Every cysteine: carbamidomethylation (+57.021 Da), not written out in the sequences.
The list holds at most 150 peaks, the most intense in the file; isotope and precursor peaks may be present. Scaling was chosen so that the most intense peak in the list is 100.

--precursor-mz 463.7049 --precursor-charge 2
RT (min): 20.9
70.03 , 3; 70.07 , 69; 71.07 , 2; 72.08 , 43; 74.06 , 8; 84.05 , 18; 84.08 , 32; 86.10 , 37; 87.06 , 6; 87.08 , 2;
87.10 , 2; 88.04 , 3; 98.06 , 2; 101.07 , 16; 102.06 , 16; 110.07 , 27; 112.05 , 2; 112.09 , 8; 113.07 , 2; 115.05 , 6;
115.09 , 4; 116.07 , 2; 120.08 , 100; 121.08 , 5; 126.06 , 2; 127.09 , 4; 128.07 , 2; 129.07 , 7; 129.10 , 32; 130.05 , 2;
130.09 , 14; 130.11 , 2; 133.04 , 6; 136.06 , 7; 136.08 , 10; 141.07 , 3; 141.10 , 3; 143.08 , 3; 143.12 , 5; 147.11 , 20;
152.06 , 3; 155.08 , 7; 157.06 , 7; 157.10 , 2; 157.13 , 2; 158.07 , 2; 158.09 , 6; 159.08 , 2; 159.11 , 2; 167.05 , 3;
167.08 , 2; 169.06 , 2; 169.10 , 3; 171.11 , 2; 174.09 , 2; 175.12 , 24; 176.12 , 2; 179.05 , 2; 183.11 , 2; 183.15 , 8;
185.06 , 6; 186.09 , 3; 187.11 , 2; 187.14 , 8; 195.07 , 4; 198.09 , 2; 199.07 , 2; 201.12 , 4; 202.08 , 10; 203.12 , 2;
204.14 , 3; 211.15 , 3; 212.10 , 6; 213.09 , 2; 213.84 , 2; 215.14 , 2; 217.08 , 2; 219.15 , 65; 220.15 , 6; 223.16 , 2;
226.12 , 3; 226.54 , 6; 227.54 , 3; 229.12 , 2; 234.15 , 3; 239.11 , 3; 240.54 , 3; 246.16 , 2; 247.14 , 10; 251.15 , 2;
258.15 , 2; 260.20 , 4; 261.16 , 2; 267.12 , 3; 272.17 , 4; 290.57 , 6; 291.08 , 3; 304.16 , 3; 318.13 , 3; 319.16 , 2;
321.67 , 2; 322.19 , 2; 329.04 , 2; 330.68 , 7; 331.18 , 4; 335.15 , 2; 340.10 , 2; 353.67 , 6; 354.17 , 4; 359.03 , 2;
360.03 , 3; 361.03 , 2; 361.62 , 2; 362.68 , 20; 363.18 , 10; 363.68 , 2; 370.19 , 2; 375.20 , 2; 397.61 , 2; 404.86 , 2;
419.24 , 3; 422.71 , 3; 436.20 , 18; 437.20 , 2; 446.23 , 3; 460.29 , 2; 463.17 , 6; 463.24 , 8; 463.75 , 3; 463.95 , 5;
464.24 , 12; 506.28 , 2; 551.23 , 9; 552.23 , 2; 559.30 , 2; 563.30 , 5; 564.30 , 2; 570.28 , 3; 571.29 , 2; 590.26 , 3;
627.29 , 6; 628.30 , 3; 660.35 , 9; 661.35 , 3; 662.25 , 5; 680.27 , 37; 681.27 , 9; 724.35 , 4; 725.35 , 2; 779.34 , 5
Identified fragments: V immonium = 72.08, T immonium = 74.06, E-H2O immonium = 84.05, D immonium = 88.04, E immonium = 102.06, R-NH3 immonium = 112.09, F immonium = 120.08, F immonium 13C = 121.08, C(cam) immonium = 133.04, y1-NH3 = 158.09, y1 = 175.12, y1 13C = 176.12, a2 = 219.15, a2 13C = 220.15, b2 = 247.14, y2-NH3 = 318.13, y2 = 335.15, y3 = 436.20, y3 13C = 437.20, y4 = 551.23, y4 13C = 552.23, y5 = 680.27, y5 13C = 681.27, y6 = 779.34
Potential peptides: {"FVEDTCR": "99%"}
Theoretical neutral mass: 925.3964 Da
Precursor mass error: -1.2 ppm
Bonds covered: 6 of 6

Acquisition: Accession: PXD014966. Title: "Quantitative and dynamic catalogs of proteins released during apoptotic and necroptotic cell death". The sample originates from Homo sapiens. The study maps proteins released by human myeloid cells undergoing TNF-induced apoptosis or necroptosis using label-free proteomics in time-course experiments. These runs are total proteomes of cells treated with vehicle, a caspase inhibitor, or TNF plus a SMAC mimetic for 1 to 7 hours. The digestion used trypsin. Ion dissociation was performed by HCD.